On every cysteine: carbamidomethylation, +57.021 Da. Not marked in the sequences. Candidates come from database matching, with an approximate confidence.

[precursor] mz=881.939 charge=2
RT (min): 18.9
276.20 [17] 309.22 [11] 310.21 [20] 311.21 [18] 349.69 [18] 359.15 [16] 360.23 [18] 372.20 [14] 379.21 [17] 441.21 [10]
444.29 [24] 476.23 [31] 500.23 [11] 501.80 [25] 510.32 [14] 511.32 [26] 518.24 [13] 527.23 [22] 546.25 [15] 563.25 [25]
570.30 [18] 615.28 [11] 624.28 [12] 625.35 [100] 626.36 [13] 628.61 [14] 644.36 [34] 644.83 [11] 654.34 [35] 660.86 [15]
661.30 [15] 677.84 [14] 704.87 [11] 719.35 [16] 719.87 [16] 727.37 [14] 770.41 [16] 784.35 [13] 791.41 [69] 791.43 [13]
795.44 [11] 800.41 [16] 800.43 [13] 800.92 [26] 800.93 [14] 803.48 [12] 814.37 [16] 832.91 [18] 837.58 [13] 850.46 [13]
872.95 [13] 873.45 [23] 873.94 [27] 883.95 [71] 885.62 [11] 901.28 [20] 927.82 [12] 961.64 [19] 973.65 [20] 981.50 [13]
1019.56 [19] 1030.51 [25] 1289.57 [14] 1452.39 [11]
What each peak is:
y(2) +KY	310.21
y(5) +PAF	625.35
y(7) +PQ	850.46
y(11)++	644.36
b(5)	476.23
b(6) +S	563.25
b(15)++	791.41
y(4)-H2O	510.32
y(4)-NH3	511.32
b(13)-NH3	1289.57
parent-H2O++	872.95
y(5) iso1	626.36
Best candidate: VSSSDSPPRPQPAFKY - fairly confident, 90%
Molecular formula: C79H119N21O25; Matched intensity: 29%; Bond coverage: 6 of 15; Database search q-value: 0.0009; Protein: Reticulon-4 (RTN4, Q9NQC3); Taxon: Homo sapiens; Measured neutral mass: 1761.863 Da; Order not fixed by the main ion series: V1-D5, P7-R9, P10-Q11, P12-F14

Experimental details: The biological source of the sample is Homo sapiens. Conditions of this sample: material: neural retina; clinical group: healthy (no visual impairment). Protease for the digest: chymotrypsin. Which instrument? timsTOF Pro 2. Low-resolution MS/MS; allow 0.5 m/z on fragment masses.